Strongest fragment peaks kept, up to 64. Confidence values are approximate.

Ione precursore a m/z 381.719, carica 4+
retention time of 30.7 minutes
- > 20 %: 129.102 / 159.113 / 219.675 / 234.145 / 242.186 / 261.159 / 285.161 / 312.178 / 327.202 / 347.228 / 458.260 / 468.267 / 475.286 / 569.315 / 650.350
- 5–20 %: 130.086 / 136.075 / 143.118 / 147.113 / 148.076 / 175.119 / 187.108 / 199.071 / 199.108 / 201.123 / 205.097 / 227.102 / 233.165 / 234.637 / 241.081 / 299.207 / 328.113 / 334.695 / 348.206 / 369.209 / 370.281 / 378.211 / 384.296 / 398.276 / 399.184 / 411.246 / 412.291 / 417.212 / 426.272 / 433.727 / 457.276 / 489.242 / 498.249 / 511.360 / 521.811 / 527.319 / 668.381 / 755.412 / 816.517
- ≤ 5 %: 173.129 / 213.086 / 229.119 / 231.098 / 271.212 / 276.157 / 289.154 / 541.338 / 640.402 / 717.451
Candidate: IKGIVEESVTGVHR
Confidence: almost certain, 99%
Alternative assignments: nothing close
Elemental formula: C66H114N20O21 | Share of listed intensity explained: 49% | Backbone bonds with an ion: 12 of 13 | Organism: Homo sapiens | Residues the ladder does not order: I1-K2
Peak annotations: 159.113 [SV-CO internal] | 173.129 [VT-CO internal] | 175.119 [y1] | 187.108 [SV internal] | 201.123 [VT internal] | 229.119 [VE internal] | 234.637 [y4^2] | 242.186 [b2] | 271.212 [a3] | 276.157 [y5-H2O^2] | 285.161 [y5^2] | 299.207 [b3] | 312.178 [y2] | 334.695 [y6^2] | 369.209 [y7-H2O^2] | 378.211 [y7^2] | 384.296 [a4] | 398.276 [KGIV internal] | 411.246 [y3] | 412.291 [b4] | 433.727 [y8-H2O^2] | 468.267 [y4] | 498.249 [y9-H2O^2] | 511.360 [b5] | 569.315 [y5] | 640.402 [b6] | 668.381 [y6] | 755.412 [y7]

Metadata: The sample was prepared from Homo sapiens. Digestion of the proteins employed trypsin. The fragmentation method was HCD.